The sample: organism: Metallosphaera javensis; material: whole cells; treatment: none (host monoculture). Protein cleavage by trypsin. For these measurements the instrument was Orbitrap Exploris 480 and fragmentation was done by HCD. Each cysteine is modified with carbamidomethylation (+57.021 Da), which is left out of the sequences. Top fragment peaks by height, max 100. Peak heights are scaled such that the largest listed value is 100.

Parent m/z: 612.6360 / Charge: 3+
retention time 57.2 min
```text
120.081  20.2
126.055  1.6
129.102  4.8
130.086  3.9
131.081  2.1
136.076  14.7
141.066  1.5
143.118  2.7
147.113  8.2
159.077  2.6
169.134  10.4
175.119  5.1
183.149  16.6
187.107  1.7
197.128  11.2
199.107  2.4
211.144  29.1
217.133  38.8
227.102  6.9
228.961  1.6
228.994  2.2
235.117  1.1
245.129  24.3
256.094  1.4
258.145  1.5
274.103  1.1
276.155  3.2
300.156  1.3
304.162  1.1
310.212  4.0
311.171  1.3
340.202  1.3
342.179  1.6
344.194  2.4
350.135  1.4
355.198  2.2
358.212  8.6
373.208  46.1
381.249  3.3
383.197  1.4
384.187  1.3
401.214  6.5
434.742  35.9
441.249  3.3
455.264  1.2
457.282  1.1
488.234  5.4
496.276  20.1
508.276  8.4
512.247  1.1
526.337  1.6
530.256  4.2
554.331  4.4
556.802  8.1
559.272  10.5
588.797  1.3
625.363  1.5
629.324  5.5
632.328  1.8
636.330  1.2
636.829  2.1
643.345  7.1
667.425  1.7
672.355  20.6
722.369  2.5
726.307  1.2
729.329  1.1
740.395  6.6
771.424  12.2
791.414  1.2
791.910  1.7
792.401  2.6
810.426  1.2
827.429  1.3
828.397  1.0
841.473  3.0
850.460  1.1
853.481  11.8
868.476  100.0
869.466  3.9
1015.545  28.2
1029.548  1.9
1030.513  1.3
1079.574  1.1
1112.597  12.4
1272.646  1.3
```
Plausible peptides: {"GTDVEAPHGMPLDLLDR": "strong, 90%"}
Modified residues: none
Molecular formula: C78H126N22O27S
Intensity explained: 3%
Bond coverage: 6 of 16
Measured neutral mass: 1834.886 Da
Residues whose order the peaks leave open: G1-T2, V4-A6, P7-H8, G9-M10, P11-D16
Labelled peaks: a2 131.081, b2-H2O 141.066, b2 159.077, y1 175.119, b3-H2O 256.094, b3 274.103, y11²⁺ 632.328, y7 841.473, y9 1029.548
Likely co-fragmented peptide: IPFPVIADPEK (2+), giving y1 147.113, b2 211.144, y2 276.155, b3 358.212, y3 373.208, b4 455.264, y4 488.234, b5 554.331, y5 559.272, y6 672.355, y7 771.424, b8 853.481, y8 868.476, y9 1015.545, b10 1079.574, y10 1112.597